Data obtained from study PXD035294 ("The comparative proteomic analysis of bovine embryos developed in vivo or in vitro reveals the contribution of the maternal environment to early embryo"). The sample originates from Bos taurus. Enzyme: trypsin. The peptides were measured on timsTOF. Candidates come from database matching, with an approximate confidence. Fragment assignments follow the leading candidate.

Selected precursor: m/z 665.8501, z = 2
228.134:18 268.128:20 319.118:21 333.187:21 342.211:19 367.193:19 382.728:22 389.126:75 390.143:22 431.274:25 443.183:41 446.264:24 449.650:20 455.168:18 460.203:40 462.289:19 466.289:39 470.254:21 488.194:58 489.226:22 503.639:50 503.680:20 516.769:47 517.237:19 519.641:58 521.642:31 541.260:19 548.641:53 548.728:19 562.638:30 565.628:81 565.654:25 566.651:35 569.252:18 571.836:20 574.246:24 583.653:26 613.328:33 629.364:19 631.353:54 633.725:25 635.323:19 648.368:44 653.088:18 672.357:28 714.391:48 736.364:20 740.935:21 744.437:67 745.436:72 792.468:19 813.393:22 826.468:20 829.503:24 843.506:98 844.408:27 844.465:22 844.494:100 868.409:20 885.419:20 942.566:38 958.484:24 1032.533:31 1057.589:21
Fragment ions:
  333.187 y2 +WK
  446.264 y3 +I
  631.353 y5 +NA
  744.437 y6 +I
  843.506 y7 +V
  942.566 y8 +V
  1057.589 y9 +D
  389.126 b4
  488.194 b5 +V
  885.419 b9
  826.468 y7-NH3
  569.252 b6-H2O
Suggested sequence: DASDVVINAIWK [very strong]
Formula: C60H95N15O19; Theoretical neutral mass: 1329.6929 Da; Error: -5.4 ppm; Matched intensity: 25%; Protein match: Telomere-associated protein RIF1 (RIF1, E1BCK1); Taxon: Bos taurus; Residues whose order the peaks leave open: D1-S3, N8-A9, W11-K12